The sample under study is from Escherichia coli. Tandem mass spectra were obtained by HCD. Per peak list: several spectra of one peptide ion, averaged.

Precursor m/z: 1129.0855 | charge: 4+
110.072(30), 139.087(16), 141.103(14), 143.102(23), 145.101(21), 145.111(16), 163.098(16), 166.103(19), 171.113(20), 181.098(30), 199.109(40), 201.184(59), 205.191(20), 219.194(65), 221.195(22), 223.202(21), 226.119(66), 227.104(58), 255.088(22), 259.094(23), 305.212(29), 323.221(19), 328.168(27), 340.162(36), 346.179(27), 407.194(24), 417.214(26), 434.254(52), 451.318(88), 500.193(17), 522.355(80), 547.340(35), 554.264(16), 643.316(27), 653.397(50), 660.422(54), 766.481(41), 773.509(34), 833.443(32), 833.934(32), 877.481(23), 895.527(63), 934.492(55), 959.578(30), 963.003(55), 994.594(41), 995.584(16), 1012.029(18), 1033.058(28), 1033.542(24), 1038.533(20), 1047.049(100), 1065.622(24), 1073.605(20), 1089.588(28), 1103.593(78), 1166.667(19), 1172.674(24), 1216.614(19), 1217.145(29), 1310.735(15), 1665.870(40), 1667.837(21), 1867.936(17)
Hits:
1. (itraq8)-ELIIADNVHGESGLDGPALPEPTFAPQNC(cam)TAVELMAK(itraq8), very high
Mods: an iTRAQ 8-plex tag on the N-terminus, carbamidomethylation on C29 and an iTRAQ 8-plex tag on K37 | Monoisotopic mass: 4512.3130 Da | Intensity explained: 72% | Protein match: Pyrimidine-specific ribonucleoside hydrolase RihA (rihA, P41409) | Location: 74-110
Fragment ions: 451.318 [y1], 522.355 [y2], 653.397 [y3], 766.481 [y4], 895.527 [y5], 994.594 [y6], 1065.622 [y7], 1166.667 [y8], 1665.870 [y12], 833.443 [y12^2], 434.254 [b1], 547.340 [b2], 660.422 [b3], 773.509 [b4], 959.578 [b6], 1073.605 [b7], 1172.674 [b8], 1867.936 [b15], 934.492 [b15^2], 963.003 [b16^2], 1047.049 [b18^2], 1103.593 [b19^2], 1216.614 [b21^2], 1038.533 [b18-NH3^2], 171.113 [internal-GL], 181.098 [internal-PT-H2O], 199.109 [internal-PT], 226.119 [internal-PQ], 227.104 [internal-PE], 328.168 [internal-PTF-H2O], 340.162 [internal-PQN], 346.179 [internal-PTF], 417.214 [internal-PTFA], 500.193 [internal-PQNC(cam)], 643.316 [internal-PEPTFA], 110.072 [immonium H], 305.212 [cleaved tag], 833.934 [y12^2 iso1], 995.584 [y6 iso1]